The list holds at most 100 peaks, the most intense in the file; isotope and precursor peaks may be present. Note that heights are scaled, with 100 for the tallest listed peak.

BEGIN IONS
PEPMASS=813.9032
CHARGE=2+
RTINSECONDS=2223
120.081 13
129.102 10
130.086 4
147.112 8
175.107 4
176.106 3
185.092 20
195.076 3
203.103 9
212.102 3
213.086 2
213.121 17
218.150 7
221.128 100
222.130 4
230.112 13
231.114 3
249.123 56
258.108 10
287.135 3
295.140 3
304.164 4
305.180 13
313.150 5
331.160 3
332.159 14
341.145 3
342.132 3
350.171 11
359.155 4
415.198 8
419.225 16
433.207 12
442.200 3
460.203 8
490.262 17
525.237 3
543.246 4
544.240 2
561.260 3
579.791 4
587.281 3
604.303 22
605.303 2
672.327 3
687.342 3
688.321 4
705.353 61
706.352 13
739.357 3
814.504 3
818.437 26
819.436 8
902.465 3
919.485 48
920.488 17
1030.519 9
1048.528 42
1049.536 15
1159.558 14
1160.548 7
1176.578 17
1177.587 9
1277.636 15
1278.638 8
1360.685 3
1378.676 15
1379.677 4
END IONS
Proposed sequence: TFTTQETITNANSAK, very strong, 99%
PTMs: none
Intensity explained: 91%
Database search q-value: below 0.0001
Protein: Glucose-6-phosphate isomerase (DPMN_173383, A0A9D4E2K9)
Position in protein: 216-230
Taxon: Dreissena polymorpha
Fragment ions: 120.081 is imm(F), 129.102 is y1-H2O, 130.086 is y1-NH3, 147.112 is y1, 175.107 is internal TT-CO, 185.092 is internal TT-H2O, 203.103 is internal TT, 212.102 is internal TQ-H2O, 218.150 is y2, 221.128 is a2, 222.130 is a2 isotope, 230.112 is internal TQ, 231.114 is internal TQ isotope, 249.123 is b2, 258.108 is internal QE, 287.135 is internal TNA, 305.180 is y3, 313.150 is internal TTQ-H2O, 331.160 is internal TTQ, 332.159 is b3-H2O, 341.145 is internal TQE-H2O, 350.171 is b3, 359.155 is internal TQE, 419.225 is y4, 433.207 is b4-H2O, 460.203 is internal TTQE, 490.262 is y5, 579.791 is y11-H2O^2, 587.281 is y6-NH3, 604.303 is y6, 605.303 is y6 isotope, 687.342 is y7-H2O, 688.321 is y7-NH3, 705.353 is y7, 706.352 is y7 isotope, 818.437 is y8, 819.436 is y8 isotope, 902.465 is y9-NH3, 919.485 is y9, 920.488 is y9 isotope, 1030.519 is y10-H2O, 1048.528 is y10, 1049.536 is y10 isotope, 1159.558 is y11-NH3, 1176.578 is y11, 1177.587 is y11 isotope, 1277.636 is y12, 1278.638 is y12 isotope, 1378.676 is y13, 1379.677 is y13 isotope

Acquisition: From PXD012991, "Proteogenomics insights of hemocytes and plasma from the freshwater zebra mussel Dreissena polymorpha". Sample: Dreissena polymorpha. Proteins run briefly into SDS-PAGE, excised as a single band, trypsin digested; peptides analysed by LC-MS/MS on a Q Exactive HF. The digest was prepared with trypsin.